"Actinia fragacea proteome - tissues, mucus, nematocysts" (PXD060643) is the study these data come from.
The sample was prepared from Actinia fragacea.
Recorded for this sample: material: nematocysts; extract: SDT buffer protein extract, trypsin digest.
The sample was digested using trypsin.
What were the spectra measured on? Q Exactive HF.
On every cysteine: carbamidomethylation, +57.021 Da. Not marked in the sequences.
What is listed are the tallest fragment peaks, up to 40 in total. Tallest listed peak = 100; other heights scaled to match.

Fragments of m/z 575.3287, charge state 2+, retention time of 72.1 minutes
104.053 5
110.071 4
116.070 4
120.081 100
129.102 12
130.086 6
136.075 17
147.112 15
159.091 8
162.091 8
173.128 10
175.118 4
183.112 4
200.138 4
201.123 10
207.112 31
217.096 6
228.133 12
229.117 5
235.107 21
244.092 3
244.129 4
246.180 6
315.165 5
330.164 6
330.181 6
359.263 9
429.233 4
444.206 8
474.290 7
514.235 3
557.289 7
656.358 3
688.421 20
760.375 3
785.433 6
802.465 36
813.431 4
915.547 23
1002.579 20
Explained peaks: 147.112 (y1), 246.180 (y2), 359.263 (y3), 474.290 (y4), 688.421 (y6), 802.465 (y7), 915.547 (y8), 1002.579 (y9), 235.107 (b2), 129.102 (y1-H2O), 130.086 (y1-NH3), 785.433 (y7-NH3), 217.096 (b2-H2O), 330.181 (b3-H2O), 207.112 (a2), 173.128 (int SL-CO), 183.112 (int SL-H2O), 200.138 (int LN-CO), 201.123 (int SL), 228.133 (int LN), 229.117 (int DL), 315.165 (int SLN), 330.164 (int ITD), 429.233 (int TDLV), 444.206 (int NITD), 120.081 (imm F)
Assignment: FSLNITDLVK - firm
Mods: none | Precursor error: -1.1 ppm | Bond coverage: 8 of 9 | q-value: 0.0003 | From protein: Titin-like isoform X3 (LOC116288075, A0A6P8HDK5) | Position in protein: 10584-10593 | Observed mass: 1148.643 Da | Order not fixed by the main ion series: I5-T6